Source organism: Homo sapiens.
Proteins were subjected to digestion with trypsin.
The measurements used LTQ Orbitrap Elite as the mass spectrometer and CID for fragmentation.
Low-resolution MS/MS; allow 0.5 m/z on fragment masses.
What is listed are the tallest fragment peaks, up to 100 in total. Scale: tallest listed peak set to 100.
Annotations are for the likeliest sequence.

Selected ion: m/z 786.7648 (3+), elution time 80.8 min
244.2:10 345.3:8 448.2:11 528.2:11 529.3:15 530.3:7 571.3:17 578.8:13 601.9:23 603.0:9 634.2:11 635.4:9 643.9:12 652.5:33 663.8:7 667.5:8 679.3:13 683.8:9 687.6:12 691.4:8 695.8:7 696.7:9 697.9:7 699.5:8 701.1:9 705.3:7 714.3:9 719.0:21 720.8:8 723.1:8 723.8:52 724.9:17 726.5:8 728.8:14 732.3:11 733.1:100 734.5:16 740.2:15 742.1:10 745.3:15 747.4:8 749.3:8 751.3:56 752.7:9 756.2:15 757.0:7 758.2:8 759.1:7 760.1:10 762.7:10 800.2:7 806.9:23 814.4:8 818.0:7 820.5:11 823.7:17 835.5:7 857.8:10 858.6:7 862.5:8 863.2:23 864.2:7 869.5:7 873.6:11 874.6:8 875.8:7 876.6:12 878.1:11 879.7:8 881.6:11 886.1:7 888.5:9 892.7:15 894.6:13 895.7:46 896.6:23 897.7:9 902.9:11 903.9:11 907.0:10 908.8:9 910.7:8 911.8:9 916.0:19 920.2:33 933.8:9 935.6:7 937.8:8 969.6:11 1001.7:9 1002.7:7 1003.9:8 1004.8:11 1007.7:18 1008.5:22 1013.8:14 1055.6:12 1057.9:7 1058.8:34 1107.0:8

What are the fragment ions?
y2 +PK = 244.2, y3 +T = 345.3, y5 +AL = 529.3, y7 +GI = 699.5, y9 +PV = 895.7, y10 +C[Carbamidomethyl] = 1055.6, y11²⁺ +T = 578.8, y13²⁺ +GL = 663.8, y16²⁺ +IRE = 863.2, b7 = 634.2, b8 +I = 747.4, b12²⁺ = 601.9, b13²⁺ +T = 652.5, b14²⁺ +C[Carbamidomethyl] = 732.3, b20²⁺ = 1007.7, y17-H2O²⁺ = 910.7, y5+i = 530.3, y9+i = 896.6

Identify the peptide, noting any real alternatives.
GGGYSVLIREGLTC[Carbamidomethyl]PVGIALTPK (prob. 99%)

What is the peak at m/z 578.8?
At m/z 578.8: y11²⁺, corresponding to the last 11 residues (TCPVGIALTPK), charge 2+.

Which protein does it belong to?
E3 ubiquitin-protein ligase TRIM32 (TRIM32, Q13049), residues 605 to 627.

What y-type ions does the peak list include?
y2, y3, y5, y7, y9, y10, y11, y13 and y16.

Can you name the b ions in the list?
b7, b8, b12, b13, b14 and b20.